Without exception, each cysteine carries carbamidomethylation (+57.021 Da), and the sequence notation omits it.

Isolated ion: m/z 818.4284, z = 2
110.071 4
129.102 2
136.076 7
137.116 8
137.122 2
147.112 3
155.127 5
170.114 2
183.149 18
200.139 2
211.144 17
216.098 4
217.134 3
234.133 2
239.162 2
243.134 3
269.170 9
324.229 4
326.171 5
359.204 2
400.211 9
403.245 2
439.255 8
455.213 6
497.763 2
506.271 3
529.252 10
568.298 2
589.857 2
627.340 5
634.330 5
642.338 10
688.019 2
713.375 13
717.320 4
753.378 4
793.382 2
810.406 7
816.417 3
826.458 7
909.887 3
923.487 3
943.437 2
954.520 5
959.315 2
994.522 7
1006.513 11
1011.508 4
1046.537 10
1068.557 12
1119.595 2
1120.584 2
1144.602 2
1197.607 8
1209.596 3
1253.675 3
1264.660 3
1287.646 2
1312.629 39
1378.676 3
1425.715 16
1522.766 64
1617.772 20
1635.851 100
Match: LPIDENQLALEMNK[Label:13C(6)15N(2)]
Est. probability: 0.99
PTMs: a heavy SILAC label on K14
Chemical formula: C64[13C]6H118N16[15N]2O24S
Mass error: -0.4 ppm
Explained intensity: 74%
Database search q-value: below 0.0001
Source protein: Neprilysin (MME, P08473)
Species: Homo sapiens
Observed mass: 1634.842 Da
Order not shown by the fragments: none
Peak identities: 155.13 [y1] | 269.17 [y2] | 400.21 [y3] | 529.25 [y4] | 642.34 [y5] | 713.38 [y6] | 826.46 [y7] | 954.52 [y8] | 1068.56 [y9] | 1197.61 [y10] | 1312.63 [y11] | 1425.72 [y12] | 1522.77 [y13] | 211.14 [b2] | 324.23 [b3] | 439.26 [b4] | 568.30 [b5] | 810.41 [b7] | 923.49 [b8] | 994.52 [b9] | 137.12 [y1-H2O] | 753.38 [y13-NH3(2+)] | 183.15 [a2] | 1635.85 [precursor] | 243.13 [internal-LE] | 326.17 [internal-PID] | 455.21 [internal-PIDE]

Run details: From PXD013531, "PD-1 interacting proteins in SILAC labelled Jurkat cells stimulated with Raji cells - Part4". Sample: Homo sapiens. Conditions of this sample: strain: Jurkat T cells with heavy-labelled Raji B cells; material: PD-1-OST affinity-purified complexes from cell lysate; extract: Strep-Tactin affinity purification. For digestion, trypsin was used. Mass spectrometer used: Orbitrap Fusion Lumos. Where isotope peaks gave a fragment's charge, it was converted to its singly charged m/z.